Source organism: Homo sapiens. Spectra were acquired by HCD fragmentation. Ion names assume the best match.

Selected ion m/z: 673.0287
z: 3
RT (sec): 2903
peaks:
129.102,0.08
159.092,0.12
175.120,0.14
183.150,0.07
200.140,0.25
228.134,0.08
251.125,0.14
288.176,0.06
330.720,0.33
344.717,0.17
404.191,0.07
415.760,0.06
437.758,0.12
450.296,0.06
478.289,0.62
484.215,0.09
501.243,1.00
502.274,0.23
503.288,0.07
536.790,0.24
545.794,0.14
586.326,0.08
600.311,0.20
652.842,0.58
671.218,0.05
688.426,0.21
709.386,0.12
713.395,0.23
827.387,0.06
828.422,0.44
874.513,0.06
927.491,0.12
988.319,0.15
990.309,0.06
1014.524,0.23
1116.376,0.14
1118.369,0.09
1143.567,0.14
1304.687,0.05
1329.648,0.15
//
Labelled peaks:
175.120	y1 +R
404.191	y4 +GGD
501.243	y5 +P
251.125	y5++
600.311	y6 +V
713.395	y7 +L
828.422	y8 +D
927.491	y9 +V
1014.524	y10 +S
1143.567	y11 +E
1329.648	y12 +W
478.289	b4
288.176	b5++ +P
688.426	b6 +L
344.717	b6++
874.513	b7 +W
437.758	b7++
502.274	b8++ +E
545.794	b9++ +S
1304.687	b11 +VD
652.842	b11++
709.386	b12++ +L
484.215	y5-NH3
536.790	b9-H2O++
586.326	b10-H2O++
450.296	a4
159.092	imm. W
Peptide matches:
* RALHPLWESVDLVPGGDR [very strong]
Chemical formula: C90H141N27O26 | Calculated monoisotopic mass: 2016.0541 Da | Precursor mass error: +5.0 ppm | Intensity explained: 80% | Backbone bonds with an ion: 12 of 17 | Protein: Carbonic anhydrase 5B, mitochondrial (CA5B, Q9Y2D0) | Location: 46-63 | Neutral mass: 2016.064 Da